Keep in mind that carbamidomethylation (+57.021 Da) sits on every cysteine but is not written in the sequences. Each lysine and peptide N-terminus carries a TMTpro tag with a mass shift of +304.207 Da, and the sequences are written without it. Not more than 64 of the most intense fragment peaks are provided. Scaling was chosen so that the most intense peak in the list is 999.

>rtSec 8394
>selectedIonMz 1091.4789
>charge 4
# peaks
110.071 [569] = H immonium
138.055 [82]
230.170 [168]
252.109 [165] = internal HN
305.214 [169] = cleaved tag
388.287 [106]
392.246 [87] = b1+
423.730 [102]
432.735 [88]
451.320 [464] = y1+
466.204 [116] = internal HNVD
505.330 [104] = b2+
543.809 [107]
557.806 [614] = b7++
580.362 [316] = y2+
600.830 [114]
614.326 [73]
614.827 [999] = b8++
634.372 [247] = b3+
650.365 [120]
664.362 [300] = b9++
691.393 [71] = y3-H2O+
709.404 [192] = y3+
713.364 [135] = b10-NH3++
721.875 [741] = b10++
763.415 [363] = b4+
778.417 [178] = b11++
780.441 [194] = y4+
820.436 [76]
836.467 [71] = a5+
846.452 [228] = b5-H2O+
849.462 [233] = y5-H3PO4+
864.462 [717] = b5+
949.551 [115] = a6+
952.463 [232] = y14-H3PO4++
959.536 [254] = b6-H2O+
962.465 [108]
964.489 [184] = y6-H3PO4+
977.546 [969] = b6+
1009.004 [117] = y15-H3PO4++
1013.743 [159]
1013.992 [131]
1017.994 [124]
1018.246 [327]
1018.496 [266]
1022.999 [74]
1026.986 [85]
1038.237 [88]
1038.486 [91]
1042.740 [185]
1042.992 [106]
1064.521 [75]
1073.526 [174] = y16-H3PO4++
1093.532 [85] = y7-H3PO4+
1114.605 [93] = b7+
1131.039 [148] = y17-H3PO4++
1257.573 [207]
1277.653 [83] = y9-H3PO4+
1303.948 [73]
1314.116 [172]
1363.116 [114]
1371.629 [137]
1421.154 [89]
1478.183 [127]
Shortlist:
1. SLEETLHNVDLS[Phospho]S[Phospho]DDELPRDEEALEDS[Phospho]AEEK | 95%
Mods: phosphorylation on S12, phosphorylation on S13 and phosphorylation on S27
Theoretical neutral mass: 4361.8887 Da
Precursor mass error: -0.5 ppm
Explained intensity: 72%
Species: Mus musculus
Precursor neutral mass: 4361.886 Da

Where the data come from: The biological material was derived from Mus musculus. Experimental condition: material: pancreas tissue; extract: phosphopeptide enrichment (Fe-NTA). The proteins were cleaved with trypsin. Instrument used: Orbitrap Fusion Lumos. Fragmentation used: HCD.